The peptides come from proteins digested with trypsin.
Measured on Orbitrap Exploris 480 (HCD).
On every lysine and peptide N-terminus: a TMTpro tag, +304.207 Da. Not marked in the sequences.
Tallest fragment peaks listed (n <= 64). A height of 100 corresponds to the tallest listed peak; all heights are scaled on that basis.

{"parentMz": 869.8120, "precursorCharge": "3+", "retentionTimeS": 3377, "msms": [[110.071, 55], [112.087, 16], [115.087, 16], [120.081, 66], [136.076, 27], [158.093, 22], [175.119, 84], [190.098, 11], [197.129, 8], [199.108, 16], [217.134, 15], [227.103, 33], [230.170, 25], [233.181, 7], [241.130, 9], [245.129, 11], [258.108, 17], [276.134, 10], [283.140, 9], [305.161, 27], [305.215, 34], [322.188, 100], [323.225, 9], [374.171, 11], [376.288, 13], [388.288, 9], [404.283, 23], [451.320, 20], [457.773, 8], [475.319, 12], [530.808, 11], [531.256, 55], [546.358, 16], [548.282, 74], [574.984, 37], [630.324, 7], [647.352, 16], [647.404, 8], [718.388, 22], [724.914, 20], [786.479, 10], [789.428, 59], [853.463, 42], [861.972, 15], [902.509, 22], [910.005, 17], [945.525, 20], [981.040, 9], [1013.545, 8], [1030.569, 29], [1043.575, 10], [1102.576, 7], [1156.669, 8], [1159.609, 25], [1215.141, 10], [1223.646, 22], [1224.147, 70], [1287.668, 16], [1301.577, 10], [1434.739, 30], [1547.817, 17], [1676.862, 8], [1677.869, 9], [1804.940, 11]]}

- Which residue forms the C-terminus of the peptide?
  R (arginine).

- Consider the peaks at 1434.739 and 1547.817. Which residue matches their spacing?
  A difference of 113.078 is observed; it matches leucine or isoleucine (L/I), residue mass 113.084.

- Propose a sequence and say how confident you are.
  {"VAATRQEIFQEQLAAVPEFR": 0.99}

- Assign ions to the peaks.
  112.087 is imm R-17, 120.081 is imm F, 158.093 is y1-17, 175.119 is y1, 197.129 is int. VP, 199.108 is int. PE-28, 227.103 is int. PE, 258.108 is int. QE, 276.134 is int. FQ, 305.161 is y2-17, 305.215 is tag ion, 322.188 is y2, 374.171 is int. PEF, 376.288 is a1, 404.283 is b1, 457.773 is b6-17(2+), 475.319 is b2, 530.808 is b7(2+), 531.256 is y4-17, 546.358 is b3, 548.282 is y4, 630.324 is y5-17, 647.352 is y5, 647.404 is b4, 718.388 is y6, 724.914 is b10(2+), 786.479 is b5-17, 789.428 is y7, 853.463 is b12(2+), 902.509 is y8, 910.005 is b13(2+), 945.525 is b14(2+), 981.040 is b15(2+), 1013.545 is y9-17, 1030.569 is y9, 1043.575 is b7-17, 1102.576 is y19(2+), 1156.669 is b8-17, 1159.609 is y10, 1287.668 is y11, 1434.739 is y12, 1547.817 is y13, 1676.862 is y14, 1677.869 is y14 iso1

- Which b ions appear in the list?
  b1, b2, b3, b4, b7, b10, b12, b13, b14 and b15.

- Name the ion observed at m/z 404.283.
  m/z 404.283 = b1; the first residue (V), charge 1+.

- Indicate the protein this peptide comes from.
  Coatomer subunit gamma-1 (COPG1, Q9Y678), residues 605 to 624.